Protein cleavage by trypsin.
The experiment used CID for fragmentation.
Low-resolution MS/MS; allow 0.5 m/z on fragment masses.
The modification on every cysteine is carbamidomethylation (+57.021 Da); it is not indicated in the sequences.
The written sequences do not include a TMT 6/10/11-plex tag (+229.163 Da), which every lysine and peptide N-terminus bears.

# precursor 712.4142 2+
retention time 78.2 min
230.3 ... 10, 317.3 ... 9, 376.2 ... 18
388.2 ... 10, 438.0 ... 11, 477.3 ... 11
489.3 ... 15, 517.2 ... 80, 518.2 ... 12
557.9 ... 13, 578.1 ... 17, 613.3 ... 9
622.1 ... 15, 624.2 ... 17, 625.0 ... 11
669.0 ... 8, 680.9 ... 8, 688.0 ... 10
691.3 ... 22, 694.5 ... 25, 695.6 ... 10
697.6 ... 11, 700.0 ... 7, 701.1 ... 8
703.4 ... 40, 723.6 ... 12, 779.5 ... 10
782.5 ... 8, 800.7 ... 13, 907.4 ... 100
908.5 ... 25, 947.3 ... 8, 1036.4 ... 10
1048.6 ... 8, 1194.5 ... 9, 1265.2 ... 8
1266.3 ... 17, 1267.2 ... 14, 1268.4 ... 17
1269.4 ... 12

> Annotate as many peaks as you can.
* 907.4 = y6
* 517.2 = b3
* 703.4 = precursor-H2O²⁺
* 908.5 = y6 isotope
* 376.2 = y1
* 624.2 = y3
* 489.3 = a3
* 723.6 = y4
* 518.2 = b3 isotope
* 477.3 = y2
* 388.2 = b2
* 1036.4 = y7
* 317.3 = b1
* 782.5 = b6-H2O
* 947.3 = b7
* 701.1 = b5
* 1048.6 = b8

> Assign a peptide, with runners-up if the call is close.
SAEPSVFTK
How sure: very high

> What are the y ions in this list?
y1, y2, y3, y4, y6 and y7.